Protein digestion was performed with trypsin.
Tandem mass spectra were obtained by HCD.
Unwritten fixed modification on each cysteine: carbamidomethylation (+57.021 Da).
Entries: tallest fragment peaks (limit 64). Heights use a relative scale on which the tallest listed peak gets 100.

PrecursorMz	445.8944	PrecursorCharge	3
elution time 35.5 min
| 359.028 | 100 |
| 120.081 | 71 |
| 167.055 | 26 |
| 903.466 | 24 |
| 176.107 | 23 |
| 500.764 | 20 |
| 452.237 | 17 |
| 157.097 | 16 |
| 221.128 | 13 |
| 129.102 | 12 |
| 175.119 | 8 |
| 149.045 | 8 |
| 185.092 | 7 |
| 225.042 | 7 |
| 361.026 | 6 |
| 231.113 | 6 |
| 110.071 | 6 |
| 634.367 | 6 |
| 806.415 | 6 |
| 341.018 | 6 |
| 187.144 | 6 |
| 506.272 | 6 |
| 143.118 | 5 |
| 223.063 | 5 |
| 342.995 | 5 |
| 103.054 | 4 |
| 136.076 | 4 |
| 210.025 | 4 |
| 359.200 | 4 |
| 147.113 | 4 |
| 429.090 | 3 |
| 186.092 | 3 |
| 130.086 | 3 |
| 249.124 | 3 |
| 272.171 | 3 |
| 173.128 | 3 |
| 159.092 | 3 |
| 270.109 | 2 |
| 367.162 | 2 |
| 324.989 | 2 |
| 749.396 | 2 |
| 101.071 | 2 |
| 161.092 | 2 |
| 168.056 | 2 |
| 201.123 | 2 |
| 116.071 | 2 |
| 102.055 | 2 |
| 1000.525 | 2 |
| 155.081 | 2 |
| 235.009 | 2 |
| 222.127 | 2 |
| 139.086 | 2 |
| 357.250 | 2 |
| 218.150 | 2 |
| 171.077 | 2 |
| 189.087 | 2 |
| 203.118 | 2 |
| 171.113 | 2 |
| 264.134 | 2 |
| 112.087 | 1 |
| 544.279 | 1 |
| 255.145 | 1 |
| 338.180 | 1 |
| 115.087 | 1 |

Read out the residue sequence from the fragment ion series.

From precursor m/z 445.8944 and charge 3+, the neutral mass comes to 1334.661 Da.

y ions: C-terminus first, starting mass water plus a proton (19.018):
y1 175.119: +156.101 = R
y2 272.171: +97.052 = P
y3 359.200: +87.029 = S
y4 506.272: +147.072 = F
y5 634.367: +128.095 = K
y6 749.396: +115.029 = D
y7 806.415: +57.019 = G
y8 903.466: +97.051 = P
y9 1000.525: +97.059 = P
Between the last y ion and the whole peptide (MH+): 335.14 = a stretch of undetermined residues

What the steps support is (335.14 Da)PPGDKFSPR; they leave the rest open.

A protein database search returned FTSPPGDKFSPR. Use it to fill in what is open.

335.14 Da is FTS, whose residues add up to 335.148.
Whole peptide: calculated 1334.662 Da, measured 1334.661.

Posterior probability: 0.99
Assigned peaks: 120.081 is imm(F), 903.466 is y8, 500.764 is y9^2, 452.237 is y8^2, 221.128 is a2, 175.119 is y1, 231.113 is b2-H2O, 634.367 is y5, 806.415 is y7, 506.272 is y4, 359.200 is y3, 249.124 is b2, 272.171 is y2, 270.109 is internal PGD, 367.162 is internal PPGD, 749.396 is y6, 1000.525 is y9, 112.087 is imm(R-NH3), 544.279 is y10^2, 255.145 is y2-NH3